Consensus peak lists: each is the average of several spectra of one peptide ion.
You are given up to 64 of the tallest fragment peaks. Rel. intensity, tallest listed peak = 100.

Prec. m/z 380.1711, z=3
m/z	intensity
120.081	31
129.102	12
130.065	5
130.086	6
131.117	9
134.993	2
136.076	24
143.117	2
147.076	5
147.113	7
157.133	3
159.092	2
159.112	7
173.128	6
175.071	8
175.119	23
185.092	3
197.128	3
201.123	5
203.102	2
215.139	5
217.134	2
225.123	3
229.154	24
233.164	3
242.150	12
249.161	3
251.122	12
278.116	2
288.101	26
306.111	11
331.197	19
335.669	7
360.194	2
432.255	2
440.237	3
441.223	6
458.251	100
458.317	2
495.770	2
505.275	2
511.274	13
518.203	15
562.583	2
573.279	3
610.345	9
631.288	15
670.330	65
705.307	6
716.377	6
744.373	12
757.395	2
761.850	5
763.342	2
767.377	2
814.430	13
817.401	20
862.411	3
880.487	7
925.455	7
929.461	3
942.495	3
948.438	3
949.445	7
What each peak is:
  175.119 y_1 +R
  458.251 y_3 +PW
  573.279 y_4 +D
  670.330 y_5 +P
  335.669 y_5^2
  817.401 y_6 +F
  175.071 b_2 +SS
  440.237 y_3-H2O
  441.223 y_3-NH3
  147.076 a_2
  120.081 imm F
  159.092 imm W
Top candidate: SSM(+15.99)FPDPWR (confident, 99%)
Elemental formula: C51H71N13O15S
Calculated monoisotopic mass: 1137.4913 Da
Intensity explained: 43%
Bonds covered: 6 of 8
Taxon: Escherichia coli
Residues whose order the peaks leave open: P7-W8

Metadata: The sample was obtained from Escherichia coli. How were the ions fragmented? By HCD.